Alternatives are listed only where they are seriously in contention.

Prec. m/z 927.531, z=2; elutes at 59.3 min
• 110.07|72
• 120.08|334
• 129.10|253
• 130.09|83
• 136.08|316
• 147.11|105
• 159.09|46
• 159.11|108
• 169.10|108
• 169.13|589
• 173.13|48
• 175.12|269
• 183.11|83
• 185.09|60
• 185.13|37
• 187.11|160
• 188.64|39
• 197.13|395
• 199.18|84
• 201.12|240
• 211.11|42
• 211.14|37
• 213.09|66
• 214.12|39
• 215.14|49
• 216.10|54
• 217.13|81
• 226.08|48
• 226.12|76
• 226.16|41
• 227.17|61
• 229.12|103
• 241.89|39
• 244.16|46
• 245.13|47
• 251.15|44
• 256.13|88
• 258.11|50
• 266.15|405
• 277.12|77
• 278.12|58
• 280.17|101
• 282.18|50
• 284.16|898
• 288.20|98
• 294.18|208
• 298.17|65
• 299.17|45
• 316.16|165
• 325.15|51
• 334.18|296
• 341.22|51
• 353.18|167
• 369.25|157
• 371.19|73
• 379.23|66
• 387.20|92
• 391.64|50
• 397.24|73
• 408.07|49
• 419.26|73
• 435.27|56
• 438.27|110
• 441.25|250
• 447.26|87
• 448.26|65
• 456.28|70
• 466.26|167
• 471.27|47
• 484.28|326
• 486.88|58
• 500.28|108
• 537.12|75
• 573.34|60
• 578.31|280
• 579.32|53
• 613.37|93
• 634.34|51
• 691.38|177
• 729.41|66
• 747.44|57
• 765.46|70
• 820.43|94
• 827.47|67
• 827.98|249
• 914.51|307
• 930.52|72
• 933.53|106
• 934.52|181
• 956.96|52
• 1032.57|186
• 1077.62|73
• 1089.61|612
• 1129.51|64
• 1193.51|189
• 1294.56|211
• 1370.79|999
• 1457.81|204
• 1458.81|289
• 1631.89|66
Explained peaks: 147.11 (y1) | 294.18 (y2) | 441.25 (y3) | 578.31 (y4) | 691.38 (y5) | 820.43 (y6) | 933.53 (y7) | 1032.57 (y8) | 1089.61 (y9) | 1370.79 (y12) | 1457.81 (y13) | 729.41 (y13++) | 827.47 (y15++) | 201.12 (b2) | 298.17 (b3) | 397.24 (b4) | 484.28 (b5) | 765.46 (b8) | 129.10 (y1-H2O) | 130.09 (y1-NH3) | 183.11 (b2-H2O) | 280.17 (b3-H2O) | 379.23 (b4-H2O) | 466.26 (b5-H2O) | 747.44 (b8-H2O) | 173.13 (a2) | 369.25 (a4) | 456.28 (a5) | 256.13 (int SPA) | 266.15 (int SPV-H2O) | 284.16 (int SPV) | 341.22 (int ALGV) | 371.19 (int SPVS) | 438.27 (int PALGV) | 110.07 (imm. H) | 120.08 (imm. F) | 1458.81 (y13 isotope)
Peptide candidates:
  LSPVSPALGVLQ(deam)LHFFK | 99%
Modified residues: deamidation on Q12
Chemical formula: C90H140N20O22
Calculated monoisotopic mass: 1853.0451 Da
Observed mass: 1853.047 Da
Stretches of unproven order: L1-S2, P6-L8

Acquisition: The origin of the sample is Homo sapiens. The sample was digested using trypsin. Fragmentation: HCD.